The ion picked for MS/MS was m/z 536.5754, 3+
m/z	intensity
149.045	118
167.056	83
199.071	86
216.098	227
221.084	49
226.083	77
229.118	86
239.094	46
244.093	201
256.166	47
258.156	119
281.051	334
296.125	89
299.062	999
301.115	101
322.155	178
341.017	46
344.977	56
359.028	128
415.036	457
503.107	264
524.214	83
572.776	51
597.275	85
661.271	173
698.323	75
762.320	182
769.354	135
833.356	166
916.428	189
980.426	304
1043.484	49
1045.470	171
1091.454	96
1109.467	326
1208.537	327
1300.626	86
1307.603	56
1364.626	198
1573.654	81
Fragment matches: 1208.54 = y_10; 1109.47 = y_9; 980.43 = y_8; 216.10 = a_2; 244.09 = b_2; 1364.63 = y_12; 916.43 = y_8-CH4SO; 762.32 = y_6; 322.16 = y_2; 661.27 = y_5; 1045.47 = y_9-CH4SO; 833.36 = y_7; 769.35 = y_7-CH4SO; 258.16 = y_2-CH4SO; 301.12 = b_3; 1091.45 = y_9-H2O; 229.12 = internal-VE; 1300.63 = y_12-CH4SO; 597.28 = y_5-CH4SO; 524.21 = y_4; 226.08 = b_2-H2O; 698.32 = y_6-CH4SO; 1307.60 = y_11; 256.17 = internal-GVV
Proposed sequence: NEGVVEFATHSDM[Oxidation]R
Confidence in the match: secure, 99%
Next best: none
Elemental formula: C66H102N20O25S | Theoretical neutral mass: 1606.7046 Da | Mass error: -0.1 ppm | Bond coverage: 10 of 13

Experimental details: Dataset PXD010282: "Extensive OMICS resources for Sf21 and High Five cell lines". Species in the dataset: Spodoptera frugiperda and Trichoplusia ni. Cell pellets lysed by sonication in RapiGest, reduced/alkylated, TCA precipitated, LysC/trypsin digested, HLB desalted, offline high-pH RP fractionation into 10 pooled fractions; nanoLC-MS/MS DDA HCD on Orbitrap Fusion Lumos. The sample: strain: High Five; material: cells; extract: tryptic peptides, high pH reversed-phase prefractionated; method: MaxQuant Andromeda peak list, HCD FTMS. Digestion protease: trypsin. Multiply charged fragments may be listed at their singly charged m/z, since the data were charge-deconvoluted.